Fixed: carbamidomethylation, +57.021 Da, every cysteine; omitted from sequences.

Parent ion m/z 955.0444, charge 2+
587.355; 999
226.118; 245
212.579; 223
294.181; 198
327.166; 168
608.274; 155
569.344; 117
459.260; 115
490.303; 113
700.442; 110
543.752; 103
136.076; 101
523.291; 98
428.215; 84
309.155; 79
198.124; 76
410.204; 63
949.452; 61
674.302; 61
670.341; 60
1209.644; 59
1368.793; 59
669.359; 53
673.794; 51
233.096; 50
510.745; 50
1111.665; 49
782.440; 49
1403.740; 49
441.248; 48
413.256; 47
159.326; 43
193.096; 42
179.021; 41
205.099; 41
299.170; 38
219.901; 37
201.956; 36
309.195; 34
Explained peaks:
y2 294.18
y4 490.30
y5 587.36
y6 700.44
y11 1368.79
b2 226.12
b3 327.17
b4 428.22
b6 670.34
b10 1209.64
b3-H2O 309.16
b4-H2O 410.20
b5-H2O 523.29
a2 198.12
a3 299.17
PPVF internal 441.25
Potential peptides:
#1 PQTTLEQLQK[Acetyl]LPPVFK [firm]
Modified residues: acetylation on K10
Molecular formula: C89H145N21O25
Precursor mass error: +1.2 ppm
Intensity explained: 61%
Backbone bonds with an ion: 9 of 15
From protein: 3-ketoacyl-CoA thiolase, mitochondrial (ACAA2, P42765)
Residues: 225-240
Protein's organism: Homo sapiens
Order not fixed by the main ion series: P1-Q2, Q7-K10, P13-V14, F15-K16

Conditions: Material from Homo sapiens was analysed. Sample details: strain: SGBS; material: differentiating adipocytes (cells); treatment: adipogenic differentiation; extract: acetyl-lysine immunoaffinity enriched peptides. The proteins had been digested by trypsin. The instrument used was Q Exactive HF.